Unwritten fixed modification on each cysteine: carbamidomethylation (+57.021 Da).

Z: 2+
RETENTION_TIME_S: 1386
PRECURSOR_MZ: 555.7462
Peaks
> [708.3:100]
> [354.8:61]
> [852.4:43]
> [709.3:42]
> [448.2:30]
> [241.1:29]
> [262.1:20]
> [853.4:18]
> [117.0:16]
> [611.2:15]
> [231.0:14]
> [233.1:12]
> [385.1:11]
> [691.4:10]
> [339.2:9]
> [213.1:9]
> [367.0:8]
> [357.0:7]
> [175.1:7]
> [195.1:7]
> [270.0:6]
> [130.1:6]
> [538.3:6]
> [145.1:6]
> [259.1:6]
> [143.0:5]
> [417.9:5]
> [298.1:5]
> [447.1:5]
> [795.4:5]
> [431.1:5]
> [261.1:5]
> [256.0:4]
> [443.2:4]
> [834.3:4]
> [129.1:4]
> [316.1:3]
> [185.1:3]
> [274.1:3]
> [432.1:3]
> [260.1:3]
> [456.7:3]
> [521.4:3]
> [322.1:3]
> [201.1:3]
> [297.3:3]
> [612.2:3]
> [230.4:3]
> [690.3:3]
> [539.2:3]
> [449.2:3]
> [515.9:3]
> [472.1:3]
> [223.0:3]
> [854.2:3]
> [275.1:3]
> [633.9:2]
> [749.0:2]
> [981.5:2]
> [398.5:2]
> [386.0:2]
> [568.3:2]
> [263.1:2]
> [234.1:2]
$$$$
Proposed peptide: EEGSPYWSR
Estimated probability: 99%
Formula: C49H67N13O17
Precursor error: +0.1 ppm
Bonds covered: 8 of 8
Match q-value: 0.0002
Protein: Titin (TTN, Q8WZ42)
Position in protein: 16566-16574
Observed mass: 1109.478 Da
Matched peaks:
175.1	y1
262.1	y2
448.2	y3
611.2	y4
708.3	y5
354.8	y5++
795.4	y6
852.4	y7
981.5	y8
259.1	b2
316.1	b3
431.1	y3-NH3
690.3	y5-H2O
691.4	y5-NH3
834.3	y7-H2O
241.1	b2-H2O
298.1	b3-H2O
385.1	b4-H2O
231.0	a2
472.1	a5
386.0	b4-H2O isotope
449.2	y3 isotope
612.2	y4 isotope
709.3	y5 isotope
853.4	y7 isotope

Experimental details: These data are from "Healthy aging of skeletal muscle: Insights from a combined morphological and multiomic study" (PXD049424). The biological source of the sample is Homo sapiens. Sample conditions: material: skeletal muscle biopsy; clinical group: healthy (no neuromuscular disorder); extract: whole tissue protein lysate, tryptic digest. Peptides were generated by digestion with trypsin. Data were collected with HCD fragmentation on Orbitrap Fusion Lumos. Fragment m/z values are accurate only to about 0.5.